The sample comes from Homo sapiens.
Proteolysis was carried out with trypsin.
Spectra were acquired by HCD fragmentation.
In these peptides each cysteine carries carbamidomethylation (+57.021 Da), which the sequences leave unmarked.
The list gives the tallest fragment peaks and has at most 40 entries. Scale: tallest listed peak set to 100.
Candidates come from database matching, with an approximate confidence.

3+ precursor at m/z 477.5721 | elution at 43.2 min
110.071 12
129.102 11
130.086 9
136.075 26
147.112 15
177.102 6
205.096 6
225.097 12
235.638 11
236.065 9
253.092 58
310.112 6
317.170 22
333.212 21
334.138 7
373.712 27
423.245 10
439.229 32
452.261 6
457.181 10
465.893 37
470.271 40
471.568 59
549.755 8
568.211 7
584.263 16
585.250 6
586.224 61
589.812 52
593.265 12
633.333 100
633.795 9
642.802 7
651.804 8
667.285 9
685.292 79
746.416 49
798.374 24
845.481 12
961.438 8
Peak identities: 147.112 = y1, 333.212 = y3, 470.271 = y4, 235.638 = y4(2+), 633.333 = y5, 317.170 = y5(2+), 746.416 = y6, 373.712 = y6(2+), 845.481 = y7, 423.245 = y7(2+), 589.812 = y10(2+), 439.229 = y11(3+), 253.092 = b2, 310.112 = b3, 457.181 = b4, 586.224 = b5, 685.292 = b6, 798.374 = b7, 961.438 = b8, 549.755 = b9(2+), 593.265 = b10(2+), 642.802 = b11(2+), 129.102 = y1-H2O, 130.086 = y1-NH3, 452.261 = y4-H2O, 236.065 = b2-NH3, 568.211 = b5-H2O, 667.285 = b6-H2O, 584.263 = b10-H2O(2+), 633.795 = b11-H2O(2+), 225.097 = a2, 471.568 = prec-H2O(3+), 177.102 = int(GF-CO), 205.096 = int(GF), 334.138 = int(GFE), 110.071 = imm(H), 136.075 = imm(Y)
Possible peptides:
1. N[Deamidated]HGFEVLYHSVK - 99%
Modified residues: deamidation on N1 | Formula: C66H95N17O19 | Share of listed intensity explained: 94% | Species: Homo sapiens